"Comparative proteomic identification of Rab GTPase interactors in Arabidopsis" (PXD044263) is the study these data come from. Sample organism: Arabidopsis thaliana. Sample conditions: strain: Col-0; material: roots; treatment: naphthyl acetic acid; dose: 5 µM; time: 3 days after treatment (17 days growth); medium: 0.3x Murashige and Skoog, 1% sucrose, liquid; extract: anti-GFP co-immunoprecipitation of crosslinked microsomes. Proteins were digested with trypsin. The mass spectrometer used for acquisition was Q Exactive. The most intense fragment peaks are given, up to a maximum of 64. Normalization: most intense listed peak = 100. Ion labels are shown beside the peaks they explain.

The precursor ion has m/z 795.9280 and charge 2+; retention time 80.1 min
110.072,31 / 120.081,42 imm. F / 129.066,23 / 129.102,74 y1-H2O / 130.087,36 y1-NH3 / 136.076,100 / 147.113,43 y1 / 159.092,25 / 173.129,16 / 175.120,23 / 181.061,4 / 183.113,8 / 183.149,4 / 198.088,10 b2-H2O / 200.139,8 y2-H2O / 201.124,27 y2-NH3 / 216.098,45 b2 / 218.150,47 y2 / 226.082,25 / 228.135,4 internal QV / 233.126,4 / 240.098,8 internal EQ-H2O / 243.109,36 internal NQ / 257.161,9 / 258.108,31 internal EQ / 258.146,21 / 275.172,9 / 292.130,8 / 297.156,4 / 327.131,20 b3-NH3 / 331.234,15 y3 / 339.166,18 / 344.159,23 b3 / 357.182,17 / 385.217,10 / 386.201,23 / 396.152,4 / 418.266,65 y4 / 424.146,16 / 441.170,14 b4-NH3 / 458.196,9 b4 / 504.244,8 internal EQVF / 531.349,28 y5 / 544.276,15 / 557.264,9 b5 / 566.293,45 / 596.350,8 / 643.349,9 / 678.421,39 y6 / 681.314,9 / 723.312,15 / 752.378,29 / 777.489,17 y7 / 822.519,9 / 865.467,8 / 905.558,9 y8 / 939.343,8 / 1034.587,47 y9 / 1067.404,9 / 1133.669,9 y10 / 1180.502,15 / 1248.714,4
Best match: TNQNVEQVFLSIAK
P(correct): 99%
Competing matches: -
PTMs: none
Chemical formula: C70H115N19O23
Monoisotopic mass: 1589.8413 Da
Precursor error: +0.1 ppm
Share of listed intensity explained: 55%
Backbone bonds with an ion: 12 of 13
From protein: Ras-related protein RABE1e (RABE1E, Q9SF91)
Measured neutral mass: 1589.841 Da
Residues whose order the peaks leave open: T1-N2